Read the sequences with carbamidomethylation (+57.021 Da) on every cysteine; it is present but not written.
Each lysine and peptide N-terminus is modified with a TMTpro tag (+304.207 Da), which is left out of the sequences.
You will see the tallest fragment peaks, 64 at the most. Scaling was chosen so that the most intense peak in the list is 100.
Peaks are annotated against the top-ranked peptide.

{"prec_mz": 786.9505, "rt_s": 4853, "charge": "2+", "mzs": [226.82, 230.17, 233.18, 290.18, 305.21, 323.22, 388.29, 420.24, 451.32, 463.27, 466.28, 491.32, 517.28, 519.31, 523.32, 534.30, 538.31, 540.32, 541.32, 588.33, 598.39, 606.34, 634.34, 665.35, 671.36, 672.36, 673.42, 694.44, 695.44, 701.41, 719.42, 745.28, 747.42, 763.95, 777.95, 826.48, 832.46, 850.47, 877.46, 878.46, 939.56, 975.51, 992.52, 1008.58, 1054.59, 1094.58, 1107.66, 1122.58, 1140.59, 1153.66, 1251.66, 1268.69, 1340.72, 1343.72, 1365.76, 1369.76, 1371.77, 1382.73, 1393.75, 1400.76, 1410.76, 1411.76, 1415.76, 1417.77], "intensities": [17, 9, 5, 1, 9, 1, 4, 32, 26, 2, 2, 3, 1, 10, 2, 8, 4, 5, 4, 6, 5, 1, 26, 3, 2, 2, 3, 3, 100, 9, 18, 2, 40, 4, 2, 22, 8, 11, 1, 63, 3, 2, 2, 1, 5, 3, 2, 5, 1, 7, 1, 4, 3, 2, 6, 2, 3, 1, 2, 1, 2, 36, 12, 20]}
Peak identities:
- 451.32: y1+
- 598.39: y2+
- 695.44: y3+
- 826.48: y4+
- 939.56: y5+
- 1054.59: y6+
- 1153.66: y7+
- 420.24: b1+
- 519.31: b2+
- 634.34: b3+
- 747.42: b4+
- 878.46: b5+
- 975.51: b6+
- 1122.58: b7+
- 491.32: a2+
- 606.34: a3+
- 719.42: a4+
- 850.47: a5+
- 1094.58: a7+
- 777.95: parent-H2O++
- 305.21: tag ion
Rank 1: DVS(fo)IMPFK (very likely, 90%)
Modified residues: formylation on S3; Molecular formula: C60[13C]14H119N11[15N]4O19S; Calculated mass: 1571.8878 Da; Precursor mass error: -0.9 ppm; Explained intensity: 65%; Cleavages seen: 7 of 7; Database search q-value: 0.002; Precursor neutral mass: 1571.886 Da

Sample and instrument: The peptides result from digestion with trypsin. What were the spectra measured on? Orbitrap Fusion Lumos.